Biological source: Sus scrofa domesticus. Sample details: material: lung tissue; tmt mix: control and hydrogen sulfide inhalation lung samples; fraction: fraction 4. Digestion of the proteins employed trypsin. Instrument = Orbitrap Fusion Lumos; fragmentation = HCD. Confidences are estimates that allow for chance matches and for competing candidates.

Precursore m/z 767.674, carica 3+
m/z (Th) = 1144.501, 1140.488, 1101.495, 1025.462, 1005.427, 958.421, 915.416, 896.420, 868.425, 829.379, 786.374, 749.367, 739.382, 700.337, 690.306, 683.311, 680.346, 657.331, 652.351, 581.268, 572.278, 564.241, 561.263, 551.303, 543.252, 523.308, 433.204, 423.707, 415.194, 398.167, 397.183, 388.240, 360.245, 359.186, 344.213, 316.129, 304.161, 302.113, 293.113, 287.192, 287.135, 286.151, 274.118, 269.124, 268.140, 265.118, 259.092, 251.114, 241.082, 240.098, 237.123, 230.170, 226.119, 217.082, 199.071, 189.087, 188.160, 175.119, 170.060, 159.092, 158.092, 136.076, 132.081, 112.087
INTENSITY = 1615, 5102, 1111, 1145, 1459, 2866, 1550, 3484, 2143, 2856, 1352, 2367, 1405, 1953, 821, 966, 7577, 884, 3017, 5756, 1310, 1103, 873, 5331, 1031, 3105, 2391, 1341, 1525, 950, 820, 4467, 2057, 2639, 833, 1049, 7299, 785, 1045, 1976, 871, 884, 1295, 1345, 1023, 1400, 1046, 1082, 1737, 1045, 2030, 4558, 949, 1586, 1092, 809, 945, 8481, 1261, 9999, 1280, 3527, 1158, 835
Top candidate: (+229.16)-GTYESEEDWEEQREER (confidence 0.99)
Elemental formula: C93[13C]4H142N25[15N]O39 | Explained intensity: 84% | Backbone bonds with an ion: 12 of 15 | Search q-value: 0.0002 | Order not fixed by the main ion series: S5-E6, W9-E10, Q12-R13
Peaks accounted for:
Imm-W	159.09
y1	175.12
b4	680.35
y2	304.16
y8²⁺	581.27
b3	551.30
b8	1140.49
intact tag	230.17
b2	388.24
Imm-Y	136.08
b6	896.42
a3	523.31
a4	652.35
y7-NH3	958.42
y6-NH3	829.38
y5²⁺	359.19
y3	433.20
b5-H2O	749.37
a6	868.43
a2	360.25
TY-CO internal	237.12
b1	287.19
y5-NH3	700.34
EE-H2O internal	241.08
y8-NH3	1144.50
ES internal	217.08
y3-H2O	415.19
TY internal	265.12
y6²⁺	423.71
y4-NH3	572.28
DW-CO internal	274.12
y1-NH3	158.09
b7	1025.46
ES-H2O internal	199.07
WE internal	316.13
EE internal	259.09
YE internal	293.11
EEQR internal	543.25
y2-H2O	286.15
y2-NH3	287.14
Imm-R-NH3	112.09
ES-CO internal	189.09
DW internal	302.11